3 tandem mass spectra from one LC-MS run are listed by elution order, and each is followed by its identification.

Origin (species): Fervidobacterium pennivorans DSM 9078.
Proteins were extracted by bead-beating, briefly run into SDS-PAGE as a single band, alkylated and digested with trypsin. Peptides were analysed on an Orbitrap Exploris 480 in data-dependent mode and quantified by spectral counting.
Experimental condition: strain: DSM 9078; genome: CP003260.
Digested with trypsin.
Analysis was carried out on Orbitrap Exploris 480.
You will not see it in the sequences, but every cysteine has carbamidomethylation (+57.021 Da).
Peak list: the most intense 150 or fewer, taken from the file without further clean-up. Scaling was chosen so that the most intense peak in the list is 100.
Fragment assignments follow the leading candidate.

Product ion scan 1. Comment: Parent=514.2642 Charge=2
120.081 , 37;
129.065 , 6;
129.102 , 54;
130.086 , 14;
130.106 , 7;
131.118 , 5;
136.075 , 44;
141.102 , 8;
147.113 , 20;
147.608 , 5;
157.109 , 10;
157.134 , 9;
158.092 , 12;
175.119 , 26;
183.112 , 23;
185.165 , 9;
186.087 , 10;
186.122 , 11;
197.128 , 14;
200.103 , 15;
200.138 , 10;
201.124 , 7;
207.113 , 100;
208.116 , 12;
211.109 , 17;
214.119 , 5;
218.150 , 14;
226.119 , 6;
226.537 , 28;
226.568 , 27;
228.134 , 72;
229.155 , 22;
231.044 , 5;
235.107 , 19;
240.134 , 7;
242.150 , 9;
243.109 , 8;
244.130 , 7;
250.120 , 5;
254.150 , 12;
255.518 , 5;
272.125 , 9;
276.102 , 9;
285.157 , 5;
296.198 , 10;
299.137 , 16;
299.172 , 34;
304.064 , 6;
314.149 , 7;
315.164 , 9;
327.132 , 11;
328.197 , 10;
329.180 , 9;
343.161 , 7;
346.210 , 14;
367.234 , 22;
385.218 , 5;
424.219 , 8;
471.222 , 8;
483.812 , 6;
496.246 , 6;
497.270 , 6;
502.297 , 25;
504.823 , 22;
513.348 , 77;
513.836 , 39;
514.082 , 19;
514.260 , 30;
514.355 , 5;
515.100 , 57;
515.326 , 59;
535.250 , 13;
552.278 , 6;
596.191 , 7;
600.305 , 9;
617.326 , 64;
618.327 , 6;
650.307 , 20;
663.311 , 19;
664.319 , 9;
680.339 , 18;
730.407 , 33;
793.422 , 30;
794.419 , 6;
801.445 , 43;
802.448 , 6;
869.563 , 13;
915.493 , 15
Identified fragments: y1 at 147.11, y3 at 424.22, y4 at 552.28, y5 at 680.34, y6 at 793.42, b2 at 235.11, y1-H2O at 129.10, y1-NH3 at 130.09, y4-NH3 at 535.25, y5-NH3 at 663.31, a2 at 207.11, F immonium at 120.08, Y immonium at 136.08, y1-H2O M+1 at 130.11, a2 M+1 at 208.12, y5-NH3 M+1 at 664.32, y6 M+1 at 794.42
Proposed sequence: SFIQQNYK 0.90
PTMs: none | Precursor error: +0.4 ppm

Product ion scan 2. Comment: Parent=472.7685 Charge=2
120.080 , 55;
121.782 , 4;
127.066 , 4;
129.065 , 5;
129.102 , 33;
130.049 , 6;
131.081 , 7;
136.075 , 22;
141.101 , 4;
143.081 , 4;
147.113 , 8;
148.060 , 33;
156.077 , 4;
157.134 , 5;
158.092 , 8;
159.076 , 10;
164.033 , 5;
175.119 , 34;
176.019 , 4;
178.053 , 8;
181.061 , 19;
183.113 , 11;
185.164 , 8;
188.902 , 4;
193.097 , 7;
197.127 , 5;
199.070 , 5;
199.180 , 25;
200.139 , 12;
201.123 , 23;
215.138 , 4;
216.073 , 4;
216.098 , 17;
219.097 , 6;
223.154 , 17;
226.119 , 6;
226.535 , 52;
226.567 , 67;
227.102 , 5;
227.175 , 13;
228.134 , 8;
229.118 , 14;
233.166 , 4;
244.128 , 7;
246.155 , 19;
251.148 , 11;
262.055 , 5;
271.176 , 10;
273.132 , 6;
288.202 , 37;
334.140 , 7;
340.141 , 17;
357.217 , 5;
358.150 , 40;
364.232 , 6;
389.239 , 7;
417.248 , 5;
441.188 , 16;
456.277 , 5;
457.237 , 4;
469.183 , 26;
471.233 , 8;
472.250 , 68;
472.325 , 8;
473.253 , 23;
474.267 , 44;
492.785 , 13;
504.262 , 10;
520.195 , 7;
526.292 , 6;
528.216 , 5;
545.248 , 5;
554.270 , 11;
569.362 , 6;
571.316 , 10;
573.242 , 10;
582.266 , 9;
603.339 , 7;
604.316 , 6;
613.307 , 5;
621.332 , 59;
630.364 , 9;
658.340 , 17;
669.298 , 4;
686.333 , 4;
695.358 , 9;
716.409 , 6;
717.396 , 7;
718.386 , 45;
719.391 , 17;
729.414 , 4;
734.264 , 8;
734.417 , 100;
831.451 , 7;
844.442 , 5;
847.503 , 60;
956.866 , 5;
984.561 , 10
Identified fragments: y1 at 148.06, y3 at 389.24, y4 at 504.26, y5 at 603.34, y6 at 716.41, y7 at 831.45, b2 at 229.12, y1-H2O at 130.05, y4-NH3^2 at 244.13, a2 at 201.12
Proposed sequence: LDLVDKLE 0.85; else anything else 0.15
PTMs: none | Precursor error: -0.2 ppm

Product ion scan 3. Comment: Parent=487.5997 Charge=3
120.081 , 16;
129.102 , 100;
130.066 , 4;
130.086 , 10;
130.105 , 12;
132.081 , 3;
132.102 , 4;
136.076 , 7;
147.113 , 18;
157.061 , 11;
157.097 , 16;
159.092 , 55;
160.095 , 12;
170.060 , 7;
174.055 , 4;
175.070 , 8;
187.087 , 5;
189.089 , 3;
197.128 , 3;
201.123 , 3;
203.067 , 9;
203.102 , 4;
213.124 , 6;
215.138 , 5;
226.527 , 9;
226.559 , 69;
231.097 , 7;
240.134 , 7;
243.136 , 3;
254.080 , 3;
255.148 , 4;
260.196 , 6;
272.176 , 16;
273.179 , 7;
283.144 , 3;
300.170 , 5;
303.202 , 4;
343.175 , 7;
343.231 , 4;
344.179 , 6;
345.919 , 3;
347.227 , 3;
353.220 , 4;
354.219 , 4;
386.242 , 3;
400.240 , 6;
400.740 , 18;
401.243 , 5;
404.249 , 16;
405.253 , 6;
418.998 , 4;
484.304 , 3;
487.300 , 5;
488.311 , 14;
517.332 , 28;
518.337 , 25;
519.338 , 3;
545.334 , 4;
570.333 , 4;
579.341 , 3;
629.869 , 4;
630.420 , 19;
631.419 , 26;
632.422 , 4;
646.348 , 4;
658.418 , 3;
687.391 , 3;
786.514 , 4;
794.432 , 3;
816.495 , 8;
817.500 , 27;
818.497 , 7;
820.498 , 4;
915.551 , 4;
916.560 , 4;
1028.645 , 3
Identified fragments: y1 at 147.11, y3 at 303.20, y5 at 545.33, y6 at 658.42, y7 at 786.51, y8 at 915.55, y9 at 1028.65, y10^2 at 579.34, y11^2 at 629.87, y12^2 at 687.39, b2 at 203.07, y1-H2O at 129.10, y1-NH3 at 130.09, y10-H2O^2 at 570.33, a2 at 175.07, y1-H2O M+1 at 130.11, y8 M+1 at 916.56
Proposed sequence: SDTEIEKLLEGVK 0.90
PTMs: none | Precursor error: +0.2 ppm